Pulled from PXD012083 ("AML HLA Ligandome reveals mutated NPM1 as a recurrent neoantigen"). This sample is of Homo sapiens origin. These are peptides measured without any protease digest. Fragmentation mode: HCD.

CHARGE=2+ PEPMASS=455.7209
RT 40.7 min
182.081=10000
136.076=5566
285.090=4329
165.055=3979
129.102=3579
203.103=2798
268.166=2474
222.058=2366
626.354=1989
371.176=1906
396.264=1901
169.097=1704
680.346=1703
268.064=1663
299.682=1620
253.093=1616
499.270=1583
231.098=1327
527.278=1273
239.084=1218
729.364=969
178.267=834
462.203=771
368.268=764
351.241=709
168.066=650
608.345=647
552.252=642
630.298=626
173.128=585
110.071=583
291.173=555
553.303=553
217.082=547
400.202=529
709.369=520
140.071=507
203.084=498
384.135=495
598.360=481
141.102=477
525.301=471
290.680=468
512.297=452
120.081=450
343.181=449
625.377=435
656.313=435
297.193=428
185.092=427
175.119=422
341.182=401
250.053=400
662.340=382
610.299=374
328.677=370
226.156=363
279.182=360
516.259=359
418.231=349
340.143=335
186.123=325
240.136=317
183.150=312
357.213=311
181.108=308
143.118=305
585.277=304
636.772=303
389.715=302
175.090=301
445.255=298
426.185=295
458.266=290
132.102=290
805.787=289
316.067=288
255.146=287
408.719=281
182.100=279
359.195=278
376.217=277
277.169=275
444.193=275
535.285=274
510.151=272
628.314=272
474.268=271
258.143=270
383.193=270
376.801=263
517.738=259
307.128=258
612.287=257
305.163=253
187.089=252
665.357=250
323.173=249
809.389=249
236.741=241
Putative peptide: TEKPAVCY - 0.99
Formula: C40H63N9O13S
Calculated monoisotopic mass: 909.4266 Da
Protein match: Cytokine-like nuclear factor N-PAC (GLYR1, Q49A26)
Location: 225-232
Neutral mass: 909.427 Da
Interpreted peaks:
Imm-Y	136.076
y1	182.081
a2	203.103
b2	231.098
PAV internal	268.166
y2	285.090
KPA internal	297.193
b6-NH3++	305.163
b3-H2O	341.182
b3	359.195
PAVC internal	371.176
KPAV internal	396.264
b5	527.278
y5	552.252
a6	598.360
b6-H2O	608.345
b6	626.354
y6	680.346
b7	729.364
y7	809.389